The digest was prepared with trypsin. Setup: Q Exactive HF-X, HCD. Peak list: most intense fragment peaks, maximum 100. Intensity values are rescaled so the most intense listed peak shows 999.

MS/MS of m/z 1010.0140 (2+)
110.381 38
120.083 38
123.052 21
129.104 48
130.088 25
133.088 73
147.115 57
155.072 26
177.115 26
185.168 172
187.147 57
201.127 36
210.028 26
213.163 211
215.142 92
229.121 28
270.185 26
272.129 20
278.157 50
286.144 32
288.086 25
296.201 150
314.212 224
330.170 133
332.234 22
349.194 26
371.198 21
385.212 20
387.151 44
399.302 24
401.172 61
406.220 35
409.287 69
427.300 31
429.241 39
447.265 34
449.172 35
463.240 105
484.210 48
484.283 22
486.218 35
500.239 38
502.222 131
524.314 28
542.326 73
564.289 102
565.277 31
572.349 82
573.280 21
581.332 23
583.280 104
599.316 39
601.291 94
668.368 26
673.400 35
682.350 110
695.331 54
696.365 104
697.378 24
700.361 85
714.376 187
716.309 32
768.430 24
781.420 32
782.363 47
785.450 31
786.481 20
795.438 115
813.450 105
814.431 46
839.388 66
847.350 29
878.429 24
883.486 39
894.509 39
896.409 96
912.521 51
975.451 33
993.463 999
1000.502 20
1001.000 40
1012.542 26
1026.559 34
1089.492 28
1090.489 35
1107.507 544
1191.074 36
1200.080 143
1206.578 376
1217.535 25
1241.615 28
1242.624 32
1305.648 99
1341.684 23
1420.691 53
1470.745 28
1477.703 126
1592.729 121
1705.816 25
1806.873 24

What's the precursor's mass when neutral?
M = (m/z − 1.00728) × 2 = 2018.013 Da.

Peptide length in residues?
21 residues in total.

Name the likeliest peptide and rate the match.
IVTLDGDVVNPGGSMTGGAMK
Reliability: 0.99

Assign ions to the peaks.
y1-H2O 129.104 | y1-NH3 130.088 | y1 147.115 | a2 185.168 | internal-TL-CO 187.147 | internal-VT 201.127 | b2 213.163 | internal-TL 215.142 | internal-LD 229.121 | internal-GDV 272.129 | y2 278.157 | internal-LDG 286.144 | internal-DGD 288.086 | b3-H2O 296.201 | b3 314.212 | internal-TLD 330.170 | y3 349.194 | internal-GDVV 371.198 | a4 399.302 | internal-LDGD 401.172 | y4 406.220 | b4-H2O 409.287 | b4 427.300 | internal-VTLD 429.241 | y5 463.240 | b5-H2O 524.314 | b5 542.326 | y6 564.289 | b6-H2O 581.332 | y7 695.331 | b7-H2O 696.365 | b7 714.376 | y8 782.363 | a8 785.450 | b8-H2O 795.438 | b8 813.450 | y9 839.388 | b9-H2O 894.509 | y10 896.409 | b9 912.521 | y11-H2O 975.451 | y11 993.463 | prec-H2O^2 1001.000 | b10 1026.559 | y12-H2O 1089.492 | y12-NH3 1090.489 | y12 1107.507 | y13 1206.578 | y14 1305.648 | y16 1477.703 | y17 1592.729 | y18 1705.816 | y19 1806.873

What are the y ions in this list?
y1, y2, y3, y4, y5, y6, y7, y8, y9, y10, y11, y12, y13, y14, y16, y17, y18 and y19.

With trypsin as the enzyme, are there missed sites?
None present.